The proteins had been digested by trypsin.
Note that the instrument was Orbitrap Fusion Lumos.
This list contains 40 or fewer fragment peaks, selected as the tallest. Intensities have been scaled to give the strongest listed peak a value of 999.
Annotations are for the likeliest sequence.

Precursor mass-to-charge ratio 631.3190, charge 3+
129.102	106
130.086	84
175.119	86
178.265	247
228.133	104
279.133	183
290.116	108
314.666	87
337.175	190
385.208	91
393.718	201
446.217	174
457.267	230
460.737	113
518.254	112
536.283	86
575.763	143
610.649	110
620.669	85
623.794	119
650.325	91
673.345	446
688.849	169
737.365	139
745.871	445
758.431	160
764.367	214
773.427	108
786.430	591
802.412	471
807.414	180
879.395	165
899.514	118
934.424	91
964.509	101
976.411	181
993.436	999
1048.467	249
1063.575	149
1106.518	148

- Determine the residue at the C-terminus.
  It is tyrosine (Y).

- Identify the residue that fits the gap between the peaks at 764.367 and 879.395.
  That is a gap of 115.028, so it matches aspartate (D) (residue mass 115.027).

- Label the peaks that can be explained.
  * 279.133 = y2
* 536.283 = y4
* 650.325 = y5
* 764.367 = y6
* 879.395 = y7
* 993.436 = y8
* 1106.518 = y9
* 446.217 = b4
* 673.345 = b6
* 337.175 = b6²⁺
* 786.430 = b7
* 393.718 = b7²⁺
* 899.514 = b8
* 807.414 = b14²⁺
* 976.411 = y8-NH3
* 385.208 = b7-NH3²⁺
* 758.431 = a7
* 228.133 = int. LN
* 290.116 = int. AAM(+15.99)

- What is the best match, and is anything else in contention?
  RAAM(+15.99)LNLINDNNTRPY
Assignment confidence: 99%

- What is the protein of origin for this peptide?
  Condensin complex subunit 3 (YCG1, Q06680), residues 224 to 239.

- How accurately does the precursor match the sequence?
  m/z calculated: 631.3196. Resulting error: -1.0 ppm.

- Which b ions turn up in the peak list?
  b4, b6, b7, b8 and b14.